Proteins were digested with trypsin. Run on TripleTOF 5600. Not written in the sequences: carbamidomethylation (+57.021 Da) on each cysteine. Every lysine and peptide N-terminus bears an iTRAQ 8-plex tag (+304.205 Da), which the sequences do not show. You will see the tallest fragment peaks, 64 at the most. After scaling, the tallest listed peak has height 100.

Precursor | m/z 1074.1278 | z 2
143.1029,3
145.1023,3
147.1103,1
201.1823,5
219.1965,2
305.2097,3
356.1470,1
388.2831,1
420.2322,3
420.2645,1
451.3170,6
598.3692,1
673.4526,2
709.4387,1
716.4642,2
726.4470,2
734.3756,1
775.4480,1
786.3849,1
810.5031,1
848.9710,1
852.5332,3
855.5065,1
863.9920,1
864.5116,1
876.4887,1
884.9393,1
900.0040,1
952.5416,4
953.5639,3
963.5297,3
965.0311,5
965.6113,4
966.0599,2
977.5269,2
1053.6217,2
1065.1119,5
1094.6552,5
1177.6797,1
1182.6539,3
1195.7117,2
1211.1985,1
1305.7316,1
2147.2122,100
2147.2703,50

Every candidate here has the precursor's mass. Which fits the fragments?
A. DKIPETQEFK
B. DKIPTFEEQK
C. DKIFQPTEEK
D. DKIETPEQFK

Candidate D. A count of matched b and y ions gives 8 for A, 7 for B, 7 for C and 13 for D.

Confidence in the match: near certain, 99%
Interpreted peaks:
451.32 y1+
1094.66 b4+
1065.11 precursor-H2O++
965.61 b3+
952.54 y5+
852.53 b2+
305.21 whole tag
1182.65 y7+
420.23 b1+
1195.71 b5+
726.45 y3+
598.37 b5++
864.51 y9++
775.45 b8++
855.51 y9-H2O++
848.97 b9++